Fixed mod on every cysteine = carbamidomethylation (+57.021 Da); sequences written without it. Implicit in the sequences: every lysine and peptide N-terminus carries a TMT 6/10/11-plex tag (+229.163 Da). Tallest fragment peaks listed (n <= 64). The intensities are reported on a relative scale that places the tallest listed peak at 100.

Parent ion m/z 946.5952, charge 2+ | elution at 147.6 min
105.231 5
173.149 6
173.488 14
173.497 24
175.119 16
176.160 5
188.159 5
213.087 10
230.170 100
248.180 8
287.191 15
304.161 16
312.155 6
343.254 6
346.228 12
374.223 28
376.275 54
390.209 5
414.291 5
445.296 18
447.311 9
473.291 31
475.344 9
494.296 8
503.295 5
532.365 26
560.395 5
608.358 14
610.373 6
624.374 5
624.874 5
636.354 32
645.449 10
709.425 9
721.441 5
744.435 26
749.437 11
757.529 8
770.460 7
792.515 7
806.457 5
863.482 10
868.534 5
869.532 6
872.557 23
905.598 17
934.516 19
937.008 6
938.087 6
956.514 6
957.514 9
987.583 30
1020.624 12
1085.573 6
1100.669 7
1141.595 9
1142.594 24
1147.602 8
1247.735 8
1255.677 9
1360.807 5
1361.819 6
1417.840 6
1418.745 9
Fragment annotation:
  376.275 y1
  475.344 y2
  532.365 y3
  645.449 y4
  792.515 y5
  905.598 y6
  1020.624 y7
  287.191 b1
  757.529 b3
  872.557 b4
  987.583 b5
  494.296 b5 2+
  1100.669 b6
  1247.735 b7
  624.374 b7 2+
  1417.840 b9
  709.425 b9 2+
  938.087 parent-NH3 2+
  230.170 cleaved tag
  624.874 b7 2+ isotope
ID: GLKDDLFLGVK
Certainty: secure
Molecular formula: C80[13C]12H153N16[15N]3O22 | Error: +0.4 ppm | Measured neutral mass: 1891.176 Da | Order not shown by the fragments: L2-K3
Probably mixed in: GSVYIGGAPDVAALTGGR [z=2] - y1 175.119, b2 374.223, y4 390.209, b3 473.291, y5 503.295, b4 636.354, y8 744.435, b5 749.437, b6 806.457, b7 863.482, b8 934.516, y10 956.514, y13 1141.595

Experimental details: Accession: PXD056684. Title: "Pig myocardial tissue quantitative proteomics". The analysed material came from Sus scrofa domesticus. Recorded for this sample: strain: Large White; material: myocardial tissue. Proteins were proteolysed with trypsin. Fragmentation by HCD; spectra measured on Orbitrap Fusion.